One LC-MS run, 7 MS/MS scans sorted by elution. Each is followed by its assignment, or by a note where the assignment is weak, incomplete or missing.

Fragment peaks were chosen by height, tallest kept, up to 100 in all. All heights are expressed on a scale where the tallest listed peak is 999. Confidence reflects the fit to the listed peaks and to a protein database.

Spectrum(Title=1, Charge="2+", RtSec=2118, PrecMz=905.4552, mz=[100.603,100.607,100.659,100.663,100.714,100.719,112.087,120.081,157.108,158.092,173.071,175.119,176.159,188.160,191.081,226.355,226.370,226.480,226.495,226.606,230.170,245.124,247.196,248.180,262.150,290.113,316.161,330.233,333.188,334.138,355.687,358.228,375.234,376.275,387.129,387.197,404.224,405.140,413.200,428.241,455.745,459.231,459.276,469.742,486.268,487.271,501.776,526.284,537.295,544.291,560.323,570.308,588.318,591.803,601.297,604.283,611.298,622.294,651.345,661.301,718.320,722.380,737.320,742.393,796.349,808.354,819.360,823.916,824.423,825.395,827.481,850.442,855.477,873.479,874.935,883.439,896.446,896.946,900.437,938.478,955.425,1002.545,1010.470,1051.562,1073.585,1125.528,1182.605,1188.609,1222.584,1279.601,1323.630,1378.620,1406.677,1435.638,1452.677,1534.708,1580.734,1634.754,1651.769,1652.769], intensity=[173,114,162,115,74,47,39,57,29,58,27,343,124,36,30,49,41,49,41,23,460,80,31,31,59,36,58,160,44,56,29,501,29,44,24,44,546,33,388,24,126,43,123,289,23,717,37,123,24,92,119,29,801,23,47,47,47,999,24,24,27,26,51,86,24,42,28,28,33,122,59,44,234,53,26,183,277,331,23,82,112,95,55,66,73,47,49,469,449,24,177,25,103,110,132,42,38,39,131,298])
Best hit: (+229.16)-QETPGIFADW(+31.99)AASR
Probability correct: 90%
Modified residues: a TMT 6/10/11-plex tag on the N-terminus and dioxidation on W10
Elemental formula: C77[13C]4H121N20[15N]O26
Error: +3.4 ppm
Fragment assignments: 112.087 imm(R-NH3), 120.081 imm(F), 157.108 y1-H2O+, 158.092 y1-NH3+, 175.119 y1+, 230.170 whole tag, 245.124 y2-NH3+, 262.150 y2+, 290.113 internal-W(+31.99)A, 316.161 y3-NH3+, 330.233 a1+, 333.188 y3+, 334.138 internal-FAD, 358.228 b1+, 387.197 y4-NH3+, 404.224 y4+, 405.140 internal-ADW(+31.99), 459.276 a2+, 486.268 internal-PGIFA, 487.271 b2+, 560.323 a3+, 570.308 b3-H2O+, 588.318 b3+, 601.297 internal-PGIFAD, 604.283 y5-H2O+, 622.294 y5+, 718.320 y13-NH3++, 737.320 y6+, 742.393 b5+, 808.354 y7+, 827.481 a6+, 855.477 b6+, 896.446 precursor-H2O++, 896.946 precursor-NH3++, 955.425 y8+, 1002.545 b7+, 1073.585 b8+, 1125.528 y10+, 1188.609 b9+, 1222.584 y11+, 1323.630 y12+, 1406.677 b10+, 1435.638 y13-NH3+, 1452.677 y13+

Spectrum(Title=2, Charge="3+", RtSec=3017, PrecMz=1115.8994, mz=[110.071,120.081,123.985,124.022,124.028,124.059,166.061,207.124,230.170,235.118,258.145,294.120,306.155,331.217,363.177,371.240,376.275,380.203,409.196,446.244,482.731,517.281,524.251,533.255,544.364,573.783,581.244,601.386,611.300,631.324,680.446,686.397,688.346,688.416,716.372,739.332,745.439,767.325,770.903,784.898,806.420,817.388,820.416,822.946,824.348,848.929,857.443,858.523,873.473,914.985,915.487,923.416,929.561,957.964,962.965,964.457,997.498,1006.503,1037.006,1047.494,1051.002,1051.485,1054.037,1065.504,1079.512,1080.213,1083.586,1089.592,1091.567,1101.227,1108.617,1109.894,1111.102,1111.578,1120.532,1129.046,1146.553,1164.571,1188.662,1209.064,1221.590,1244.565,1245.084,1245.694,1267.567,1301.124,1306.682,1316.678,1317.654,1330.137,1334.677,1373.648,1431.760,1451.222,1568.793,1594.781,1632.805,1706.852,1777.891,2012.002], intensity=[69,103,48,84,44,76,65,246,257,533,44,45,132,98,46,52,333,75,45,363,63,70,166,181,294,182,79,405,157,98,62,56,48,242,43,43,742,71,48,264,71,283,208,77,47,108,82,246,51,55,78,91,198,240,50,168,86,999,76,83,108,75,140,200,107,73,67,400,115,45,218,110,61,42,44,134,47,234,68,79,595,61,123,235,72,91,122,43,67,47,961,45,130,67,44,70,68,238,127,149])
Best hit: (+229.16)-TDANGEFTVGIPHAGW(+31.99)WGVC(+57.02)ALGSGPAK(+229.16)
Probability correct: 75%
Alternative assignments: (+229.16)-TDANGEFTVGIPHAGWW(+31.99)GVC(+57.02)ALGSGPAK(+229.16) (15%)
The site of the modification is ambiguous.
From protein: DUF4198 domain-containing protein (DQK91_18590, A0A6P1ZCS2)
Location: 225-252
Fragment assignments for the leading candidate: 110.071 imm(H), 120.081 imm(F), 207.124 internal-PH-CO, 230.170 whole tag, 235.118 internal-PH, 258.145 internal-TVG, 306.155 internal-PHA, 331.217 b1+, 363.177 internal-PHAG, 376.275 y1+, 446.244 b2+, 517.281 b3+, 544.364 y3+, 581.244 internal-PHAGW(+31.99), 601.386 y4+, 631.324 b4+, 688.346 b5+, 688.416 y5+, 745.439 y6+, 767.325 internal-PHAGW(+31.99)W, 784.898 b13++, 817.388 b6+, 820.416 b14++, 848.929 b15++, 858.523 y7+, 929.561 y8+, 957.964 b16++, 964.457 b7+, 997.498 y17-H2O++, 1006.503 y17++, 1047.494 b8-H2O+, 1051.002 b17++, 1054.037 y18-H2O++, 1065.504 b8+, 1079.512 b18++, 1089.592 y9+, 1109.894 precursor-H2O+++, 1120.532 b19-NH3++, 1129.046 b19++, 1146.553 b9-H2O+, 1164.571 b9+, 1188.662 y10+, 1209.064 b20++, 1221.590 b10+, 1301.124 b22++, 1306.682 a11+, 1316.678 b11-H2O+, 1317.654 b11-NH3+, 1334.677 b11+, 1568.793 b13+, 1632.805 y13-NH3+, 1706.852 y14+, 1777.891 y15+, 2012.002 y17+

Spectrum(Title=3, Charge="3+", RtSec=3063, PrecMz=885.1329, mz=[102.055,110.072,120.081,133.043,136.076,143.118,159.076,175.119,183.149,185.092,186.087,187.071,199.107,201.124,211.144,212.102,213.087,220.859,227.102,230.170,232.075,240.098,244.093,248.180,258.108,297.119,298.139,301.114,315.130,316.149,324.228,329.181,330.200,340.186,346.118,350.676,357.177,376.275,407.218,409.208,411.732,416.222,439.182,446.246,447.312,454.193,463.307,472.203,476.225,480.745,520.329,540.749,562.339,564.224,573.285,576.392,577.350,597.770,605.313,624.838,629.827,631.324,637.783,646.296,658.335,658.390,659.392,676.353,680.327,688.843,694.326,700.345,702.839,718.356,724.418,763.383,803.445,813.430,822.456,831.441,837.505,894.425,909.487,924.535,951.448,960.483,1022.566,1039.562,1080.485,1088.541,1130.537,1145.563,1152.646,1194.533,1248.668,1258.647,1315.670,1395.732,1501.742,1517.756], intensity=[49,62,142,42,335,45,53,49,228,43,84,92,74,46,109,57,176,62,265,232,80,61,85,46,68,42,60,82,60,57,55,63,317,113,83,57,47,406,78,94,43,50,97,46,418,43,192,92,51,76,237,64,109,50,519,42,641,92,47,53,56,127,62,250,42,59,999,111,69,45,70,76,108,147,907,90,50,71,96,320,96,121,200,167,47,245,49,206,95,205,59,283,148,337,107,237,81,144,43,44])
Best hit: (+229.16)-SEGQSIEQGIGN(+0.98)ALDSIFGGSK(+229.16)
Probability correct: 80%
Alternative assignments: (+229.16)-SEGQSIEQGIGNALDSIFGGSK(+229.16) isolated at M+1 (10%)
Either deamidation, or the instrument picked a heavier isotope.
Fragment assignments for the leading candidate: 102.055 imm(E), 120.081 imm(F), 230.170 whole tag, 244.093 internal-GN(+0.98)A, 297.119 internal-EGQ-H2O, 298.139 internal-LDS-H2O, 315.130 internal-EGQ, 316.149 internal-LDS, 329.181 internal-QSI, 357.177 internal-IGN(+0.98)A, 376.275 y1+, 446.246 b2+, 463.307 y2+, 520.329 y3+, 577.350 y4+, 631.324 b4+, 700.345 b5-H2O+, 718.356 b5+, 724.418 y5+, 803.445 a6+, 813.430 b6-H2O+, 831.441 b6+, 837.505 y6+, 924.535 y7+, 960.483 b7+, 1039.562 y8+, 1088.541 b8+, 1145.563 b9+, 1152.646 y9+, 1258.647 b10+, 1315.670 b11+, 1395.732 y12+, 1501.742 b13+

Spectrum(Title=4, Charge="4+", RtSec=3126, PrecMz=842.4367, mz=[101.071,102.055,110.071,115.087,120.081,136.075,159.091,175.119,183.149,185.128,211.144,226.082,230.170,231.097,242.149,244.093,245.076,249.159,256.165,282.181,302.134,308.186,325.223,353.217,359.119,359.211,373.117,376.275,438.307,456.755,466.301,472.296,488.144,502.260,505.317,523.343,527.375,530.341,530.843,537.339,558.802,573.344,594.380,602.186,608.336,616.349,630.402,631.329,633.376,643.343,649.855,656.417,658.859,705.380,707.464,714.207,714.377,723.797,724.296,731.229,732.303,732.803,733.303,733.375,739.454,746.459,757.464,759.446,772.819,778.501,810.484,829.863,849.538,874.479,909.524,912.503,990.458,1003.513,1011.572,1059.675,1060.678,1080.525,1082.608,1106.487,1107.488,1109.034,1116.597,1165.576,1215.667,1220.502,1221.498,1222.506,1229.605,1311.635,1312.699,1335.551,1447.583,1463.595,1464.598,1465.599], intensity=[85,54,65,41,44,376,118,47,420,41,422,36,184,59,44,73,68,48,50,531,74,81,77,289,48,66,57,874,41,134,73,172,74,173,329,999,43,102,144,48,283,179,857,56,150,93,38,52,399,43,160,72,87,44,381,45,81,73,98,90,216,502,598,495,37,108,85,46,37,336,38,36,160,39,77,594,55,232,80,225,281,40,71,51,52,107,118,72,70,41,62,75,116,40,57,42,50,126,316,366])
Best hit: (+229.16)-ALLETIDDQGWTTAHYDGIQYLQEK(+229.16)
Probability correct: 90%
Modified residues: a TMT 6/10/11-plex tag on the N-terminus and a TMT 6/10/11-plex tag on K25
Elemental formula: C146[13C]8H234N34[15N]2O48
Error: -0.2 ppm
Fragment assignments: 101.071 imm(Q), 102.055 imm(E), 110.071 imm(H), 136.075 imm(Y), 159.091 imm(W), 230.170 whole tag, 308.186 y3-H2O++, 376.275 y1+, 505.317 y2+, 527.375 b3+, 616.349 y3-NH3+, 633.376 y3+, 656.417 b4+, 739.454 b5-H2O+, 746.459 y4+, 757.464 b5+, 909.524 y5+, 1080.525 b17++, 1109.034 b18++, 1165.576 b19++, 1229.605 b20++

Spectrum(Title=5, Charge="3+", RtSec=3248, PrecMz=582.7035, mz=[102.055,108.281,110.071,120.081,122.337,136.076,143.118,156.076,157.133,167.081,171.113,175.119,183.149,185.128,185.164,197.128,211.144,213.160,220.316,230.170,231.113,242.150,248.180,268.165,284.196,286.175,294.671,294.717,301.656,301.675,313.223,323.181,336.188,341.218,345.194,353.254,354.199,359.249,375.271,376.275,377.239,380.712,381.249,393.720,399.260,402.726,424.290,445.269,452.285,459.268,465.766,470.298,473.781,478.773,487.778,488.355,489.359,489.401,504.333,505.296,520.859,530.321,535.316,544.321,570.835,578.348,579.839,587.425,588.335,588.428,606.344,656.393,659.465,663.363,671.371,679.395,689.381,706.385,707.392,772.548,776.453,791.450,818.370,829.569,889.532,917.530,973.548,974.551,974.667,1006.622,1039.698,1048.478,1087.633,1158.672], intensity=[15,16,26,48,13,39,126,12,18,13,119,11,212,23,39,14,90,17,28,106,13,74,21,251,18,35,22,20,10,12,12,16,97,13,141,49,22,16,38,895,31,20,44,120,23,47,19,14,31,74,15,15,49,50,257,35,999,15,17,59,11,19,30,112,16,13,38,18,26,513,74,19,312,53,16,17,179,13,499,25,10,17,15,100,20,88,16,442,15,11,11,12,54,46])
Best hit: (+229.16)-FQTTPIGLAVLK(+229.16)
Probability correct: 99%
Modified residues: a TMT 6/10/11-plex tag on the N-terminus and a TMT 6/10/11-plex tag on K12
Elemental formula: C77[13C]8H142N16[15N]2O20
Error: +1.7 ppm
From protein: Tripartite tricarboxylate transporter substrate binding protein (DQK91_02530, A0A6P1ZLY3)
Location: 120-131
Fragment assignments: 120.081 imm(F), 143.118 internal-IG-CO, 157.133 internal-LA-CO, 171.113 internal-IG, 183.149 internal-PI-CO, 185.128 internal-LA, 185.164 internal-VL-CO, 211.144 internal-PI, 213.160 internal-VL, 230.170 whole tag, 242.150 internal-GLA, 268.165 internal-PIG, 284.196 internal-IGL, 294.717 y3++, 341.218 internal-GLAV, 359.249 y1-NH3+, 376.275 y1+, 377.239 b1+, 381.249 internal-PIGL, 452.285 internal-PIGLA, 489.359 y2+, 505.296 b2+, 578.348 a3+, 588.335 b3-H2O+, 588.428 y3+, 606.344 b3+, 659.465 y4+, 679.395 a4+, 689.381 b4-H2O+, 707.392 b4+, 772.548 y5+, 829.569 y6+, 889.532 a6+, 917.530 b6+, 974.551 b7+, 1039.698 y8+, 1087.633 b8+, 1158.672 b9+

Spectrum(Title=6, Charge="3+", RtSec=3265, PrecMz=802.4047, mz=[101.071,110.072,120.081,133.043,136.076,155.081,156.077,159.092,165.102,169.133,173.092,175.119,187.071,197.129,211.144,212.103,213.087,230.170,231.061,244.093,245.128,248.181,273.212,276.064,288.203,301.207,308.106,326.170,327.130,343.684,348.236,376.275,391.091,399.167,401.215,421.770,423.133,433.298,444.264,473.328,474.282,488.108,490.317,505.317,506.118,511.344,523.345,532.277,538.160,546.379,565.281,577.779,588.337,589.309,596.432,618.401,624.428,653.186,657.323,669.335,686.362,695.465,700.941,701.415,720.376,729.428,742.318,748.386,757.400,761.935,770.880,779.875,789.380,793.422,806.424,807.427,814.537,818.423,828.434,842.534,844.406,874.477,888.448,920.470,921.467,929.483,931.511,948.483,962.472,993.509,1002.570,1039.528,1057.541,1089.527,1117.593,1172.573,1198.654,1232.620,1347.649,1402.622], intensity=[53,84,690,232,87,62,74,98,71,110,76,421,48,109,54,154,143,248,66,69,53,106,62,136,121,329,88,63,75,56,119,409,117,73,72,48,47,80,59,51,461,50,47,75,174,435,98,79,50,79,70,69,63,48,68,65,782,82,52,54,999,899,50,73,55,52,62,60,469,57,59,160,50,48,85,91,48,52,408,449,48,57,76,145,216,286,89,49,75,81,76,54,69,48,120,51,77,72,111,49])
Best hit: (+229.16)-APLIAFC(+57.02)DDDQTAAPDWLR isolated at M+1
Probability correct: 90%
Modified residues: a TMT 6/10/11-plex tag on the N-terminus and carbamidomethylation on C7
Elemental formula: C104[13C]4H163N26[15N]O33S
Fragment assignments: 101.071 imm(Q), 120.081 imm(F), 133.043 imm(C(cam)), 155.081 internal-TA-H2O, 159.092 imm(W), 173.092 internal-TA, 175.119 y1+, 211.144 internal-PL, 213.087 internal-PD, 230.170 whole tag, 231.061 internal-DD, 244.093 internal-DQ, 273.212 a1+, 276.064 internal-C(+57.02)D, 288.203 y2+, 301.207 b1+, 308.106 internal-FC(+57.02), 343.684 y5++, 391.091 internal-C(+57.02)DD, 399.167 internal-PDW, 423.133 internal-FC(+57.02)D, 474.282 y3+, 506.118 internal-C(+57.02)DDD, 511.344 b3+, 538.160 internal-FC(+57.02)DD, 577.779 y10-H2O++, 589.309 y4+, 596.432 a4+, 624.428 b4+, 669.335 y5-NH3+, 686.362 y5+, 695.465 b5+, 757.400 y6+, 814.537 a6+, 828.434 y7+, 842.534 b6+, 929.483 y8+, 1002.570 b7+, 1039.528 y9-H2O+, 1057.541 y9+, 1117.593 b8+, 1172.573 y10+, 1232.620 b9+, 1347.649 b10+, 1402.622 y12+

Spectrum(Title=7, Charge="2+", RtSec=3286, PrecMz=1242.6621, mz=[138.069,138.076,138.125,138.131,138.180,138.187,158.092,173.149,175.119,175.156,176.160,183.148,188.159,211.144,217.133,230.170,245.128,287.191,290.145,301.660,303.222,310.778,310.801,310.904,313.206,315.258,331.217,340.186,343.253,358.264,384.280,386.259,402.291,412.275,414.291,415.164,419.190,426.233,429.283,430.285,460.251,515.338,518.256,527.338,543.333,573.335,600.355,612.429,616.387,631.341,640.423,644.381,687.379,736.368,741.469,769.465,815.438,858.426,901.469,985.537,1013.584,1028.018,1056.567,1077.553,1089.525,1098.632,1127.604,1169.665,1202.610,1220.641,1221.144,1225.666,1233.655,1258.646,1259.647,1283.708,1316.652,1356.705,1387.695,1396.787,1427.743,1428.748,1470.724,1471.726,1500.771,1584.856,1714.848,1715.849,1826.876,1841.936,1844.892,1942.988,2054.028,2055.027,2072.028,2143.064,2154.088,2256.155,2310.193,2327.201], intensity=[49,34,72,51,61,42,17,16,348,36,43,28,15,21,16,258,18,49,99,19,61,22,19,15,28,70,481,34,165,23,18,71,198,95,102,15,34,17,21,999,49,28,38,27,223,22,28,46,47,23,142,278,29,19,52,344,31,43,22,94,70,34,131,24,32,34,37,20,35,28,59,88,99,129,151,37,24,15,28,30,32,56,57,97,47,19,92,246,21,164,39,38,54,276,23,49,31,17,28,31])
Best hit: (+229.16)-TVPIEPFPDMAPGTGIIVEDR isolated at M+1
Probability correct: 99%
Modified residues: a TMT 6/10/11-plex tag on the N-terminus
Elemental formula: C109[13C]4H180N25[15N]O34S
From protein: Uncharacterized protein (DQK91_06460, A0A6P1ZJQ5)
Location: 58-78
Fragment assignments: 158.092 y1-NH3+, 175.119 y1+, 183.148 internal-PI-CO, 211.144 internal-PI, 217.133 internal-PF-CO, 230.170 whole tag, 245.128 internal-PF, 290.145 y2+, 303.222 a1+, 331.217 b1+, 340.186 internal-PIE, 402.291 a2+, 412.275 b2-H2O+, 415.164 internal-PDMA, 419.190 y3+, 426.233 internal-PGTGI, 430.285 b2+, 518.256 y4+, 527.338 b3+, 612.429 a4+, 631.341 y5+, 640.423 b4+, 741.469 a5+, 769.465 b5+, 1013.584 b7+, 1056.567 y10+, 1127.604 y11+, 1225.666 b9+, 1258.646 y12+, 1259.647 y12+ isotope, 1356.705 b10+, 1427.743 b11+, 1428.748 b11+ isotope, 1470.724 y14+, 1471.726 y14+ isotope, 1714.848 y16+, 1715.849 y16+ isotope, 1826.876 y17-NH3+, 2054.028 y19+, 2055.027 y19+ isotope

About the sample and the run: The sample derives from Oceanidesulfovibrio marinus. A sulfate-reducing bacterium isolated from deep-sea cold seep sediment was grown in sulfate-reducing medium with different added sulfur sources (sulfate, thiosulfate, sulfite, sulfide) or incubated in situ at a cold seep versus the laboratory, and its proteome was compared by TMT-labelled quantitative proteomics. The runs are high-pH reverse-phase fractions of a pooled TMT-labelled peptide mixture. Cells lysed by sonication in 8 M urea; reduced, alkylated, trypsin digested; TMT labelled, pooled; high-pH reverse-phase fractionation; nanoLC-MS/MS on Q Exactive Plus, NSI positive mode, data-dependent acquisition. Experimental condition: run type: fraction series; strain: CS1; material: cells. Digest: trypsin. Fragmentation: HCD; instrument: Q Exactive Plus.